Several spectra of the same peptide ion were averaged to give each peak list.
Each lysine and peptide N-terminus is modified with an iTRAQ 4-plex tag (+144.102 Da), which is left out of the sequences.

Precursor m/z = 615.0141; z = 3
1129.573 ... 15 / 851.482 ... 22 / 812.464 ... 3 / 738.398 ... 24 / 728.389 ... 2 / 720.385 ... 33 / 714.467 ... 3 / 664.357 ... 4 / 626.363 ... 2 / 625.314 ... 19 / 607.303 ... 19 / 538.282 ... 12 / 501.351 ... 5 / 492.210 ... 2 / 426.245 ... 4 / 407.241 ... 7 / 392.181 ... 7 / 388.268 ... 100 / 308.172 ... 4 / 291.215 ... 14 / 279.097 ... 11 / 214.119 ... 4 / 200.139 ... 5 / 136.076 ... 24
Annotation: y1 +K at 291.215 | y2 +P at 388.268 | y3 +I at 501.351 | y5 +VN at 714.467 | b1 +Y at 308.172 | b2 +V at 407.241 | b3 +M at 538.282 | b4 +S at 625.314 | b5 +I at 738.398 | b6 +I at 851.482 | b8 +YD at 1129.573 | y6-NH3 at 812.464 | b4-H2O at 607.303 | b5-H2O at 720.385 | int. VN at 214.119 | int. YD at 279.097 | int. IYD at 392.181 | int. YDVN at 492.210 | imm Y at 136.076
Putative IDs:
1. YVMSIIYDVNIPK, confident, 99%
Chemical formula: C81[13C]6H139N17[15N]2O22S
Bonds covered: 10 of 12
Stretches of unproven order: Y7-D8, V9-N10

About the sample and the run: Source organism: Plasmodium falciparum. The fragmentation method was HCD.